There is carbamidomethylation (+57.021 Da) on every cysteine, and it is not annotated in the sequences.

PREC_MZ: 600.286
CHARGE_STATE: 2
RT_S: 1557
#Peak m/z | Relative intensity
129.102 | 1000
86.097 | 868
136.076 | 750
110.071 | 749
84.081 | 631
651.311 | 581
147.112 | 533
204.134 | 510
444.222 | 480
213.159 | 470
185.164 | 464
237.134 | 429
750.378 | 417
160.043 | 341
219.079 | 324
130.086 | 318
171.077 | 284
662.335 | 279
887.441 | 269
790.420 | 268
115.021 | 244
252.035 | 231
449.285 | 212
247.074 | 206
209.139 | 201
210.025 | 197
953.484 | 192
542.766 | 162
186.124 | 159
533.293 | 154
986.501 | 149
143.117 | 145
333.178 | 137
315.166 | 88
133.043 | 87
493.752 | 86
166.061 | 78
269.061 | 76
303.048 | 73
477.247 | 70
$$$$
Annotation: 147.112 -> y1 +K | 204.134 -> y2 +G | 333.178 -> y3 +E | 533.293 -> y5 +SI | 662.335 -> y6 +E | 790.420 -> y7 +K | 953.484 -> y8 +Y | 477.247 -> y8(2+) | 542.766 -> y9(2+) +M | 247.074 -> b2 +DM | 129.102 -> y1-H2O | 130.086 -> y1-NH3 | 186.124 -> y2-H2O | 315.166 -> y3-H2O | 219.079 -> a2 | 84.081 -> K-NH3 immonium | 86.097 -> L/I immonium | 136.076 -> Y immonium
First choice: DMYKESIEGK
Est. probability: 99%
Mods: none
Chemical formula: C51H82N12O19S
Monoisotopic mass: 1198.5540 Da
Bonds covered: 8 of 9
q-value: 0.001
Neutral mass: 1198.557 Da

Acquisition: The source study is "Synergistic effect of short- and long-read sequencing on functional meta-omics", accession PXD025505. Sample details: organism: human gut metagenome; material: feces; clinical group: healthy; extract: protein fraction from sequential DNA/RNA/protein extraction, in-gel tryptic digest. Proteolysis: trypsin. Source instrument: Q Exactive HF.